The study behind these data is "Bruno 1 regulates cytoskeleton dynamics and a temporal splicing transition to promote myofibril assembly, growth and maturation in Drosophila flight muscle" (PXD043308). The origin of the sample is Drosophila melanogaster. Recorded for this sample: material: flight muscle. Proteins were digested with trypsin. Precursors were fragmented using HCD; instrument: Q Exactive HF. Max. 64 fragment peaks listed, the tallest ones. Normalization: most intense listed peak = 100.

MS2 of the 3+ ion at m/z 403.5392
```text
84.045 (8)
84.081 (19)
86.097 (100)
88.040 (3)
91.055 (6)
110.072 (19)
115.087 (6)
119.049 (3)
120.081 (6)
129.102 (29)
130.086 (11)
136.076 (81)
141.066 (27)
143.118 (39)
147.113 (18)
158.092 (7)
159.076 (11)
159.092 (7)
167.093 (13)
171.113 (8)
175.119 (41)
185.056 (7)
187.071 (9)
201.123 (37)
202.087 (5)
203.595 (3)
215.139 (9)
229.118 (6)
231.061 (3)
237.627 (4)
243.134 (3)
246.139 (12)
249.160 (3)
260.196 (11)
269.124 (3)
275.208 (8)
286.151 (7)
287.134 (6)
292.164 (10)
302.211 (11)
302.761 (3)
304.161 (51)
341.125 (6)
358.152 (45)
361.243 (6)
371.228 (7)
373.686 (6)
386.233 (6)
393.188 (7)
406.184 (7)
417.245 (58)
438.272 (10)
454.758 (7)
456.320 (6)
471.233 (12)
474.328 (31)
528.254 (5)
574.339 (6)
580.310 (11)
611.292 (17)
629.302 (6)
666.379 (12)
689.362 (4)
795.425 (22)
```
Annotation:
y1 +R: 175.12
y2 +E: 304.16
y3 +I: 417.25
y4 +Y: 580.31
b2 +YH[Carbamidomethyl]: 358.15
b3 +L: 471.23
b4 +G: 528.25
b5 +T: 629.30
y1-NH3: 158.09
y2-H2O: 286.15
y2-NH3: 287.13
b5-H2O: 611.29
int. GT-H2O: 141.07
int. LG-CO: 143.12
int. GT: 159.08
int. LG: 171.11
int. IE-CO: 215.14
int. IE: 243.13
imm(E-H2O): 84.05
imm(L/I): 86.10
imm(H): 110.07
imm(Y): 136.08
Shortlist: {"YH[Carbamidomethyl]LGTYIER": "50%", "[Carbamidomethyl]-YHLGTYIER": "20%"}